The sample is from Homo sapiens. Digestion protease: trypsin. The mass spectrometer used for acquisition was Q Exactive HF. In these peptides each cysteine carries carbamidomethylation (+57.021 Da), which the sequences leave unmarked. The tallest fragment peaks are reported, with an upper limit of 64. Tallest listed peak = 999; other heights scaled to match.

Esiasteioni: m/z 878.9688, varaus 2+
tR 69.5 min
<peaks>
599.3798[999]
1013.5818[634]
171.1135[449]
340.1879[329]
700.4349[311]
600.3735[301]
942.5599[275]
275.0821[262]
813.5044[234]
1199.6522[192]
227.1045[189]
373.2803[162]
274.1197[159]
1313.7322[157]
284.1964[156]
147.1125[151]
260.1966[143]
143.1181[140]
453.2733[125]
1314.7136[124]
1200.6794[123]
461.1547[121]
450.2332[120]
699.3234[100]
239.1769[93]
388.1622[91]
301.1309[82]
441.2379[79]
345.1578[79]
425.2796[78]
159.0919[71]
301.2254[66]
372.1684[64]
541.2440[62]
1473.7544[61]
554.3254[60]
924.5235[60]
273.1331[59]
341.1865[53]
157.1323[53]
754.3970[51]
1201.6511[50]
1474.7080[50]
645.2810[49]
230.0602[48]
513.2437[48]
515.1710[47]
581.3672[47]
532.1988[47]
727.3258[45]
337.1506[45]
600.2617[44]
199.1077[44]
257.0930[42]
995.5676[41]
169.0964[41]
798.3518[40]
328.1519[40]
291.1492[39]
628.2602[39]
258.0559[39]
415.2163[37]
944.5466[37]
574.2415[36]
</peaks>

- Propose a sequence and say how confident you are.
  VALCNWAELTPELLK
Posterior probability: 0.99

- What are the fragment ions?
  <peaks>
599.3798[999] y5
1013.5818[634] y9
171.1135[449] b2
340.1879[329] internal PEL
700.4349[311] y6
600.3735[301] none
942.5599[275] y8
275.0821[262] internal CN
813.5044[234] y7
1199.6522[192] y10
227.1045[189] internal PE
373.2803[162] y3
274.1197[159] internal LC
1313.7322[157] y11
284.1964[156] b3
147.1125[151] y1
260.1966[143] y2
143.1181[140] a2
453.2733[125] internal PELL
1314.7136[124] none
1200.6794[123] none
461.1547[121] none
450.2332[120] none
699.3234[100] none
239.1769[93] none
388.1622[91] internal LCN
301.1309[82] internal NW
441.2379[79] none
345.1578[79] internal ALC
425.2796[78] none
159.0919[71] W immonium
301.2254[66] none
372.1684[64] internal NWA
541.2440[62] b5-NH3
1473.7544[61] y12
554.3254[60] none
924.5235[60] y8-H2O
273.1331[59] internal NW-CO
341.1865[53] none
157.1323[53] none
754.3970[51] none
1201.6511[50] none
1474.7080[50] none
645.2810[49] none
230.0602[48] none
513.2437[48] none
515.1710[47] none
581.3672[47] y5-H2O
532.1988[47] internal CNWA
727.3258[45] b6-NH3
337.1506[45] none
600.2617[44] none
199.1077[44] internal TP
257.0930[42] none
995.5676[41] y9-H2O
169.0964[41] none
798.3518[40] b7-NH3
328.1519[40] internal TPE
291.1492[39] none
628.2602[39] none
258.0559[39] none
415.2163[37] internal AELT
944.5466[37] none
574.2415[36] internal LCNW
</peaks>

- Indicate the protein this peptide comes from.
  Ropporin-1B (ROPN1B, Q9BZX4), residues 59 to 73.